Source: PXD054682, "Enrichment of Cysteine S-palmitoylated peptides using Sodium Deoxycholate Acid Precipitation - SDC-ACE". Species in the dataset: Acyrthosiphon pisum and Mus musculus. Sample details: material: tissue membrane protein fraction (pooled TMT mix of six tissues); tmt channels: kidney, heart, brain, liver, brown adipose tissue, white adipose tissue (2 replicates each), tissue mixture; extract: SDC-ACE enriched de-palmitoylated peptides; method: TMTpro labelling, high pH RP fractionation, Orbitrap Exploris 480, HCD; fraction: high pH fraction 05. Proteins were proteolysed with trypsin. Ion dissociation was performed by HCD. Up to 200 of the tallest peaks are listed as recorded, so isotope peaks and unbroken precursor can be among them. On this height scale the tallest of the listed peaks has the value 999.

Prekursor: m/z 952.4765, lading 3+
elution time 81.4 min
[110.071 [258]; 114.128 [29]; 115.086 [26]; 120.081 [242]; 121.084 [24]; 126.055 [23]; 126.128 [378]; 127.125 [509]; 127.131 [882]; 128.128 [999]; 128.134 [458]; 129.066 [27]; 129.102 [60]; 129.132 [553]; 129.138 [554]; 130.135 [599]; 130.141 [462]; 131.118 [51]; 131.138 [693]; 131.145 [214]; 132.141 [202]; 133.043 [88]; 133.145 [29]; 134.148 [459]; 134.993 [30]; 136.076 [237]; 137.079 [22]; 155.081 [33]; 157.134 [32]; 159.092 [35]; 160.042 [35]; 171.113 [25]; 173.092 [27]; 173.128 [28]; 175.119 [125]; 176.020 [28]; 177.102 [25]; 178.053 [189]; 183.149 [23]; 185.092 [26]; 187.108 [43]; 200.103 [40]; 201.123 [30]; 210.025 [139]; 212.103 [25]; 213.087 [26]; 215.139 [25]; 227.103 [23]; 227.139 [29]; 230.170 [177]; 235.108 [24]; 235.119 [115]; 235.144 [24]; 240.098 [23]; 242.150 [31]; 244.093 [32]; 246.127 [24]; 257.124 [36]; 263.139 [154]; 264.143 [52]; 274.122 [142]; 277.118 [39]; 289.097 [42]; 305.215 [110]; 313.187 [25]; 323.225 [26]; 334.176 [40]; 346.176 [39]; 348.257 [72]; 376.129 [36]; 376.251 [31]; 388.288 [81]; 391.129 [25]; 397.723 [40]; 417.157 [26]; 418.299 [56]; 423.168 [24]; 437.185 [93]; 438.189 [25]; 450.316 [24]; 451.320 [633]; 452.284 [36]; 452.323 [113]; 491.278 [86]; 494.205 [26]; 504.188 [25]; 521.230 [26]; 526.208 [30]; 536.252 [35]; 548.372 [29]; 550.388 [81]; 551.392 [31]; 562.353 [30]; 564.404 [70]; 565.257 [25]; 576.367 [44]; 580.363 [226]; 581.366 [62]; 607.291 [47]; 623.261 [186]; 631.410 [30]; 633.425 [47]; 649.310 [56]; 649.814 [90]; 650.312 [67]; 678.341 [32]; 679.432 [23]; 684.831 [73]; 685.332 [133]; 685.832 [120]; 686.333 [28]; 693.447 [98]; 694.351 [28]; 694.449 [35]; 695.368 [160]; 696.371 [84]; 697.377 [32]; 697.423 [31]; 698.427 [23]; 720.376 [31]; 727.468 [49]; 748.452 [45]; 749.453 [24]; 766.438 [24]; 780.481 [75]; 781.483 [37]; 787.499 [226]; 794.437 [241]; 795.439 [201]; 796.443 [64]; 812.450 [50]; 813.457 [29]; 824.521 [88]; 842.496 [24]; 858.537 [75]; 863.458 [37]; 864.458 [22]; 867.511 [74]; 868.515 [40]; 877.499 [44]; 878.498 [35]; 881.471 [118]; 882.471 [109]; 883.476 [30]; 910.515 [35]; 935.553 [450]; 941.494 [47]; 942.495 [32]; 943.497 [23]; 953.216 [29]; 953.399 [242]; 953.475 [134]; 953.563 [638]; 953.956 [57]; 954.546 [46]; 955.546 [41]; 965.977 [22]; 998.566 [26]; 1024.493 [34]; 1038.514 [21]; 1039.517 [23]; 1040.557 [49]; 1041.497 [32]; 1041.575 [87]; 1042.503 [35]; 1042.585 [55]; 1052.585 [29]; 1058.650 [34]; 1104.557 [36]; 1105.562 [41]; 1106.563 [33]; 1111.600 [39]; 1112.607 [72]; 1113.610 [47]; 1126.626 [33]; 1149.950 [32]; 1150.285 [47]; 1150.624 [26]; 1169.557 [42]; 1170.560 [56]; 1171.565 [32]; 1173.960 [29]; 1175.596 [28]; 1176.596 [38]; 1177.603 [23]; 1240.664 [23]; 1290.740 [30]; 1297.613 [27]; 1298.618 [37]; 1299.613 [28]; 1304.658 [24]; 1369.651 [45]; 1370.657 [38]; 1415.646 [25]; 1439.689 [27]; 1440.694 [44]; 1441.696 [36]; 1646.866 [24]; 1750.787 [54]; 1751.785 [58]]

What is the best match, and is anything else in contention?
[TMTpro]-FNEVSC[Carbamidomethyl]QQAAIQAYEDM[Oxidation]VK[TMTpro] (0.99)

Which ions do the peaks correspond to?
imm. F 120.081, imm. F M+1 121.084, reporter 126.128, reporter 127.125, reporter 127.131, reporter 128.128, reporter 128.134, reporter 129.132, reporter 129.138, reporter 130.135, reporter 130.141, reporter 131.138, reporter 131.145, reporter 132.141, imm. C(cam) 133.043, reporter 133.145, reporter 134.148, imm. Y 136.076, imm. Y M+1 137.079, cleaved tag 305.215, int AIQ 313.187, int SC[Carbamidomethyl]Q 376.129, y4-H2O^2 397.723, int C[Carbamidomethyl]QQ 417.157, y1 451.320, b1 452.284, y1 M+1 452.323, int SC[Carbamidomethyl]QQ 504.188, y2 550.388, y2 M+1 551.392, y3-CH4SO 633.425, b3-NH3 678.341, b3 695.368, b3 M+1 696.371, b3 M+2 697.377, y3 697.423, y3 M+1 698.427, y4-CH4SO 748.452, y4-CH4SO M+1 749.453, a4 766.438, b4 794.437, b4 M+1 795.439, b4 M+2 796.443, y4 812.450, y4 M+1 813.457, b5-H2O 863.458, b5-H2O M+1 864.458, y5-CH4SO 877.499, y5-CH4SO M+1 878.498, b5 881.471, b5 M+1 882.471, b5 M+2 883.476, y5 941.494, y5 M+1 942.495, y5 M+2 943.497, y6-CH4SO 1040.557, b6 1041.497, b6 M+1 1042.503, y6 1104.557, y6 M+1 1105.562, y6 M+2 1106.563, y7-CH4SO 1111.600, b7 1169.557, b7 M+1 1170.560, b7 M+2 1171.565, y7 1175.596, y7 M+1 1176.596, y7 M+2 1177.603, b8 1297.613, b8 M+1 1298.618, b8 M+2 1299.613, b10 1439.689, b10 M+1 1440.694, b10 M+2 1441.696

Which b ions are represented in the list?
b1, b3, b4, b5, b6, b7, b8 and b10.

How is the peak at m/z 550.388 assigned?
The peak at m/z 550.388 is assigned to y2, which represents the last 2 residues (VK), charge 1+.